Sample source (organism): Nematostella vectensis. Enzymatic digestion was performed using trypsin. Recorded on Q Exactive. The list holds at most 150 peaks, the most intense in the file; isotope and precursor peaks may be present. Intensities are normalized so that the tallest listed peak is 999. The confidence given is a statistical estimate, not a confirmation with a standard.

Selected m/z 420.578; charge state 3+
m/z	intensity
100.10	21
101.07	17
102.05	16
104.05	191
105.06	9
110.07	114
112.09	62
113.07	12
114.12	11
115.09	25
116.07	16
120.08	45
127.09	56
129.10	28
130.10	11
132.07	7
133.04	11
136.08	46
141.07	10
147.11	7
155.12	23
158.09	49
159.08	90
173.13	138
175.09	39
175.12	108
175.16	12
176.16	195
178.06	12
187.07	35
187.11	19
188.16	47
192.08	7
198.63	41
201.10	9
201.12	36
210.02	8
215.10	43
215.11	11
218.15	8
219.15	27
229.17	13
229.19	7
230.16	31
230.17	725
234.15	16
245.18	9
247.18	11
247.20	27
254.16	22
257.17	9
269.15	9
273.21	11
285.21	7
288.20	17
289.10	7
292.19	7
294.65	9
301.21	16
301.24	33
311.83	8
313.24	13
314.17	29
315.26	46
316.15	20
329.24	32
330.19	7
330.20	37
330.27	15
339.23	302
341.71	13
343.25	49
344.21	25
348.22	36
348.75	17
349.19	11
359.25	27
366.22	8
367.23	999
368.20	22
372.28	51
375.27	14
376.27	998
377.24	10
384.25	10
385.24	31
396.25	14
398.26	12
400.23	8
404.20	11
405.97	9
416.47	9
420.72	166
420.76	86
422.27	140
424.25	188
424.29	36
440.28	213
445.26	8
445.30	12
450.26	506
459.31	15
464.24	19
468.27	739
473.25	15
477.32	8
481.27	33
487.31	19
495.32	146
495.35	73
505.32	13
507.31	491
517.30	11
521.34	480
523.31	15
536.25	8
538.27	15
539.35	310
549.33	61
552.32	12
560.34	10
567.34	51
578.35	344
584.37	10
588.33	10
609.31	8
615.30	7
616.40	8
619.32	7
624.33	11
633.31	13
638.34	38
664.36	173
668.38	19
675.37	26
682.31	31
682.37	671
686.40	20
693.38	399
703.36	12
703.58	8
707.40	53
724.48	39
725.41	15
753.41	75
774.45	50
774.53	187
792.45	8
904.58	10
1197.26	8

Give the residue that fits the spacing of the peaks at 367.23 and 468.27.
Here the gap is 101.04, a match for threonine (T) with its residue mass of 101.05.

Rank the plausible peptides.
[+229.1629]-HTVDAMK[+229.1629]
Confidence: 0.99

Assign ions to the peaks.
  104.05 Imm-M
  105.06 Imm-M M+1
  110.07 Imm-H
  159.08 internal DA-28
  173.13 internal TV-28
  187.07 internal DA
  187.11 internal VD-28
  201.12 internal TV
  215.10 internal VD
  230.17 tag ion
  254.16 y2^2
  316.15 internal TVD
  339.23 a1
  359.25 y1-17
  367.23 b1
  368.20 b5-18^2
  376.27 y1
  440.28 a2
  450.26 b2-18
  468.27 b2
  507.31 y2
  539.35 a3
  549.33 b3-18
  560.34 y3-18
  567.34 b3
  578.35 y3
  664.36 b4-18
  675.37 y4-18
  682.37 b4
  693.38 y4
  725.41 a5
  753.41 b5
  792.45 y5

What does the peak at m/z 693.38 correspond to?
m/z 693.38: y4, the last 4 residues (DAMK), charge 1+.

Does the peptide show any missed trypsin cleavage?
The peptide contains none.

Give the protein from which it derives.
Charged multivesicular body protein 5 (NEMVEDRAFT_v1g233999, A7RHP5), residues 104 to 110.